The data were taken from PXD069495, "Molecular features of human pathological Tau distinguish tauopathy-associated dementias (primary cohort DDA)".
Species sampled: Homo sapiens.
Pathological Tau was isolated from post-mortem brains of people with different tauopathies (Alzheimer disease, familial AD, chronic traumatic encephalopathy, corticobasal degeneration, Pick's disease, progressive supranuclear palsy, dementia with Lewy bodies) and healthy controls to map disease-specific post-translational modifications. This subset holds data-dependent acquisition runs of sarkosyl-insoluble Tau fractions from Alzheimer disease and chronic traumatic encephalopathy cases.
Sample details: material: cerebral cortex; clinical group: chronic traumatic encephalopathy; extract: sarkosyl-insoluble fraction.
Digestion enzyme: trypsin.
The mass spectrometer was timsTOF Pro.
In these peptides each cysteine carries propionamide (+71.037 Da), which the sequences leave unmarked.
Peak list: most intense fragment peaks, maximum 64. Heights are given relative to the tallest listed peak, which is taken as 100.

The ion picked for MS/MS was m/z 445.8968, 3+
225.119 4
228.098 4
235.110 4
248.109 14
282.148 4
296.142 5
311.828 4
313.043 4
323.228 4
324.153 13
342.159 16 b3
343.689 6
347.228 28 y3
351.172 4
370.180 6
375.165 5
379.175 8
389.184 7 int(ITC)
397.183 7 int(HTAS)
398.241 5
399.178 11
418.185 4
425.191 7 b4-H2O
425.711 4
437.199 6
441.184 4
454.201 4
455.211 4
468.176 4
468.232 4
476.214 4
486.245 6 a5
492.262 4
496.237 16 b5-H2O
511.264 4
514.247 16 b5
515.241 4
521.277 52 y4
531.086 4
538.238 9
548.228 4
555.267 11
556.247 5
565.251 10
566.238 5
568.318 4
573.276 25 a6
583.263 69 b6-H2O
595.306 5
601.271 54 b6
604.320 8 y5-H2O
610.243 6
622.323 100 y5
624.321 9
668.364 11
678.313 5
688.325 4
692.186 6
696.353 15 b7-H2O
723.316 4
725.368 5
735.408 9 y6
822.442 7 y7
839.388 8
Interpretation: FGHTASITCLSK, probability 0.99
Modifications: only the fixed ones
Formula: C58H94N16O18S
Theoretical neutral mass: 1334.6653 Da
Precursor mass error: +2.5 ppm
Protein: WD repeat-containing protein 7 (WDR7, Q9Y4E6)
Residues: 61-72
Taxon: Homo sapiens
Precursor neutral mass: 1334.669 Da